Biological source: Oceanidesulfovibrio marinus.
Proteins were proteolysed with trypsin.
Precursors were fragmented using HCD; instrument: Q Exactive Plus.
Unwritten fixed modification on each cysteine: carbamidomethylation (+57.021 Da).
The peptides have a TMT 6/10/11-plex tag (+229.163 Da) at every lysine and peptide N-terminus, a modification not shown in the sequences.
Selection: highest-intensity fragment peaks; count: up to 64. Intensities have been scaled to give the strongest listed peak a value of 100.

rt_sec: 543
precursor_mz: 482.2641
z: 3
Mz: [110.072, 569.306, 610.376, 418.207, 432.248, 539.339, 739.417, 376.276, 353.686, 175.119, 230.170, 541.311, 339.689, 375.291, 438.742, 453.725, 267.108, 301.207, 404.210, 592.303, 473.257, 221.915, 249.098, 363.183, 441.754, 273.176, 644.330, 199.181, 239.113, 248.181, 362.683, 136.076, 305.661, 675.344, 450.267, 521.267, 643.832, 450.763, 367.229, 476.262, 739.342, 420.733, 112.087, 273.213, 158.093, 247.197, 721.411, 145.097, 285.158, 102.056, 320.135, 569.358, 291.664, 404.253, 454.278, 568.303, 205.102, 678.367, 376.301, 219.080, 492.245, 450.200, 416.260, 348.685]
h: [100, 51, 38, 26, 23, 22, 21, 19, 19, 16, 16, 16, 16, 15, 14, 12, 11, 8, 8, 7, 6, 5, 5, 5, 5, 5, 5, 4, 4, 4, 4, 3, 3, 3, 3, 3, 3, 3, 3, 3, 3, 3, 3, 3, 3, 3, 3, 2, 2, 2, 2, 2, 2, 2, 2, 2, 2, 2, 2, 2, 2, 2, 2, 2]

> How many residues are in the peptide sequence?
It has 8 residues.

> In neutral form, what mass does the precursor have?
Take the m/z, subtract 1.00728, multiply what remains by 3, and you get 1443.770 Da.

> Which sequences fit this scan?
AMHHEAYK (near certain, 99%)

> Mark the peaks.
m/z 102.056: Imm-E
m/z 110.072: Imm-H
m/z 136.076: Imm-Y
m/z 230.170: tag ion
m/z 239.113: internal-HE-CO
m/z 249.098: internal-HE-H2O
m/z 267.108: internal-HE
m/z 273.213: a1
m/z 285.158: b3++
m/z 301.207: b1
m/z 353.686: b4++
m/z 376.276: y1
m/z 404.253: a2
m/z 418.207: b5++
m/z 432.248: b2
m/z 438.742: y5++
m/z 453.725: b6++
m/z 476.262: p-H2O+++
m/z 539.339: y2
m/z 541.311: a3
m/z 569.306: b3
m/z 610.376: y3
m/z 721.411: y4-H2O
m/z 739.417: y4

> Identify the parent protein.
OmpA-like domain-containing protein (DQK91_12675, A0A6P1ZG84), residues 47 to 54.

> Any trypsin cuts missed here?
No site was missed.

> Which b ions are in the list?
b1, b2, b3, b4, b5 and b6.

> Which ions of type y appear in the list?
y1, y2, y3, y4 and y5.